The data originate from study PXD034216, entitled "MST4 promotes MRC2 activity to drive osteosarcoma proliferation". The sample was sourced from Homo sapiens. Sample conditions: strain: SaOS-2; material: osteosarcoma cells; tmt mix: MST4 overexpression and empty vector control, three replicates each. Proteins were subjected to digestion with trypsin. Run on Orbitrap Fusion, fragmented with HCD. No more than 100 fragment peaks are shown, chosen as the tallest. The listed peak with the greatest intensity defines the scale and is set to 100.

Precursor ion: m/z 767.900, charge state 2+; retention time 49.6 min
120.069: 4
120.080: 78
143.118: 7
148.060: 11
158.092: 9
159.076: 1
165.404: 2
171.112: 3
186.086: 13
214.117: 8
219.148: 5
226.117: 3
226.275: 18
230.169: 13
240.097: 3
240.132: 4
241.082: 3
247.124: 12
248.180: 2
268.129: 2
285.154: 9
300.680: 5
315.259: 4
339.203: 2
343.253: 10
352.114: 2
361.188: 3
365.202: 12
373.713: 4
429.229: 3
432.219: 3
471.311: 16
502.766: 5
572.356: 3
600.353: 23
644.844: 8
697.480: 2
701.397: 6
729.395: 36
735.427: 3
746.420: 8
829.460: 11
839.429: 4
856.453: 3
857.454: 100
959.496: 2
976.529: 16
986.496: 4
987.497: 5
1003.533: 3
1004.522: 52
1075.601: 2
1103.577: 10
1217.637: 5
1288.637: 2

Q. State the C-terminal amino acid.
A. E, glutamate.

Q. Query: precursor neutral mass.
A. 1533.785 Da; that is (m/z − 1.00728) times 2.

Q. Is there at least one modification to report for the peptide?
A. Yes, the peptide has a TMT 6/10/11-plex tag on the N-terminus.

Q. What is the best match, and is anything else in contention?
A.
1. [TMT6plex]-LQEEQFVNAVE (confidence 99%)

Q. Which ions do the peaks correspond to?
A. 120.080 [imm(F)], 143.118 [int. AV-28], 148.060 [y1], 158.092 [int. NA-28], 171.112 [int. AV], 186.086 [int. NA], 214.117 [int. VN], 230.169 [tag ion], 285.154 [int. VNA], 315.259 [a1], 343.253 [b1], 361.188 [int. FVN], 471.311 [b2], 572.356 [a3], 600.353 [b3], 701.397 [a4], 729.395 [b4], 829.460 [a5], 857.454 [b5], 976.529 [a6], 987.497 [b6-17], 1004.522 [b6], 1217.637 [b8]

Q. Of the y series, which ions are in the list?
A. y1.

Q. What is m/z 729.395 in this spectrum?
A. Peak at m/z 729.395, assigned b4: the first 4 residues (LQEE), charge 1+.

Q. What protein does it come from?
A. Xaa-Arg dipeptidase (PM20D2, Q8IYS1), residues 426 to 436.